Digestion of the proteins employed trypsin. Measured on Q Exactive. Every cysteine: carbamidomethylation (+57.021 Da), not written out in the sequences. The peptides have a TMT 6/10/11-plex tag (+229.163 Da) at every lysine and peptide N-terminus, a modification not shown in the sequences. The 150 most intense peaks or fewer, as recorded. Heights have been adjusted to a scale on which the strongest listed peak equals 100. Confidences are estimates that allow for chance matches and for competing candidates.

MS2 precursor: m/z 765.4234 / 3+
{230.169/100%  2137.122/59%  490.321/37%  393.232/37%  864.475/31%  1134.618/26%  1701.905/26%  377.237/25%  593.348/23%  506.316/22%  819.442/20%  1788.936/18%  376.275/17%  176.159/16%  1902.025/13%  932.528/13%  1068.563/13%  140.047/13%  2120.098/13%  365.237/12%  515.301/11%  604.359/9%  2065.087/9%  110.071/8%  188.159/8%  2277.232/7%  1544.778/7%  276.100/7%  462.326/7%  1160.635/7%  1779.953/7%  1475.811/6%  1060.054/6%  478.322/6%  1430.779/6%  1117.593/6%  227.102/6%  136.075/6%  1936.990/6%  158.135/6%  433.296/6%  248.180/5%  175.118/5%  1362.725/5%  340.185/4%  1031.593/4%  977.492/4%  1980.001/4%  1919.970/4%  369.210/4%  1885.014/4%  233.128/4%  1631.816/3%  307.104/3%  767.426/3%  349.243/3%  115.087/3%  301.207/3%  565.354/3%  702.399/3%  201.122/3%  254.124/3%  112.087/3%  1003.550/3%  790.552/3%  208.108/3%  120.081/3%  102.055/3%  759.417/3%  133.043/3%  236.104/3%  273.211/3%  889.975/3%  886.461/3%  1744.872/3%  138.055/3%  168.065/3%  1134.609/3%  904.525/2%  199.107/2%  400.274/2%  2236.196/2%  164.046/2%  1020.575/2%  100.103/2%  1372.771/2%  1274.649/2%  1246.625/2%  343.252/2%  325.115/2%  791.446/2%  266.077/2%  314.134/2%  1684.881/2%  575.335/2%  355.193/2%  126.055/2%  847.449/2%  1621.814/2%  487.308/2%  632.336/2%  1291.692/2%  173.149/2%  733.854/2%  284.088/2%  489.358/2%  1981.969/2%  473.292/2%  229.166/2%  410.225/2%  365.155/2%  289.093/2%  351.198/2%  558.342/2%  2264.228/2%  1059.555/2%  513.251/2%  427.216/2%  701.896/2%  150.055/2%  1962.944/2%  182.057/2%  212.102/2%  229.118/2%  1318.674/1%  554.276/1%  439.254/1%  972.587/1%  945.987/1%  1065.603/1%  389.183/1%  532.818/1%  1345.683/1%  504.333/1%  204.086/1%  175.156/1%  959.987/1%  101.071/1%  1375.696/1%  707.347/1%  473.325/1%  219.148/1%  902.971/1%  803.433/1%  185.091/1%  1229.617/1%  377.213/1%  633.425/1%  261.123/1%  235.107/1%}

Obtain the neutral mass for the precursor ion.
Mass (neutral) 2293.248 Da, computed as (m/z − 1.00728) × 3.

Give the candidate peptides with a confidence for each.
YLSPEIVENRPYNNK
Estimated probability: 99%

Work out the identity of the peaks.
230.169 tag ion
490.321 y(2)
393.232 b(1)
864.475 y(5)
1134.618 y(7)
1701.905 y(12)
593.348 b(3)
506.316 b(2)
819.442 b(5)
1788.936 y(13)
376.275 y(1)
1902.025 y(14)
932.528 b(6)
365.237 a(1)
604.359 y(3)
1160.635 b(8)
1475.811 y(10)
478.322 a(2)
1430.779 b(10)
1117.593 y(7)-NH3
227.102 internal PE
136.075 Imm-Y
1362.725 y(9)
340.185 internal PEI
1031.593 b(7)
233.128 internal PY-CO
767.426 y(4)
565.354 a(3)
201.122 internal LS
112.087 Imm-R-NH3
1003.550 y(6)-NH3
102.055 Imm-E
759.417 prec-H2O+++
886.461 y(13)-NH3++
904.525 a(6)
199.107 internal PE-CO
1020.575 y(6)
1246.625 y(8)-NH3
791.446 a(5)
314.134 internal SPE
1684.881 y(12)-NH3
575.335 b(3)-H2O
847.449 y(5)-NH3
632.336 y(8)++
473.292 y(2)-NH3
427.216 internal LSPE
229.118 internal VE
439.254 internal PEIV
959.987 b(14)++
902.971 b(13)++
185.091 internal SP
261.123 internal PY

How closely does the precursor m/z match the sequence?
The calculated value is m/z 765.4230, and the resulting error is +0.5 ppm.

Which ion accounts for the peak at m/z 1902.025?
m/z 1902.025 is labelled y(14), which refers to the last 14 residues (LSPEIVENRPYNNK), charge 1+.

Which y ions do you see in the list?
y1, y2, y3, y4, y5, y6, y7, y8, y9, y10, y12, y13 and y14.